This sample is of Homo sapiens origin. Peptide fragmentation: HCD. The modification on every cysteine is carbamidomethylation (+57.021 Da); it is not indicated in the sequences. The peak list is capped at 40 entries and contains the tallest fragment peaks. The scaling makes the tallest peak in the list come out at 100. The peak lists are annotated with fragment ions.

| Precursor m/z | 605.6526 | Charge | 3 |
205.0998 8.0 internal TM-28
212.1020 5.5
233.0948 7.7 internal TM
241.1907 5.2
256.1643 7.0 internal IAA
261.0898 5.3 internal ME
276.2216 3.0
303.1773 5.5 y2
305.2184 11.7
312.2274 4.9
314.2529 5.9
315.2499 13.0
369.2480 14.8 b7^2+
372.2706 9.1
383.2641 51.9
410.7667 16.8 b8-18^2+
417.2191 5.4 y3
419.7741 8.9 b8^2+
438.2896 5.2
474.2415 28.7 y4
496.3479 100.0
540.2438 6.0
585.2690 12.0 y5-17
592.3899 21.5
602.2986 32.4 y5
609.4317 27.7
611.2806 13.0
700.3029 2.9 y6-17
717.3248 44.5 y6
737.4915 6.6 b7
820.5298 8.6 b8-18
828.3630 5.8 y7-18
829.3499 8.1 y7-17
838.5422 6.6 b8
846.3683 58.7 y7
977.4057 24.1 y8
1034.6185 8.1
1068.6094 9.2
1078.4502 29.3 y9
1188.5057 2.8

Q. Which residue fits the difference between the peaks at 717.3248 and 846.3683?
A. Gap: 129.0435 | Match: glutamate (E) | Residue mass: 129.0426

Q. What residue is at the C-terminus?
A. Arginine, written R.

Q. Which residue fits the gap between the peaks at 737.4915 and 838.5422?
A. The gap is 101.0507, which matches threonine (T), residue mass 101.0477.

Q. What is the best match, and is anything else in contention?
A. VIAALLRTMEN(+0.98)QGNQR (fairly high, 95%)

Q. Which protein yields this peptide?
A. Ran-binding protein 6 (RANBP6, O60518), residues 450 to 465.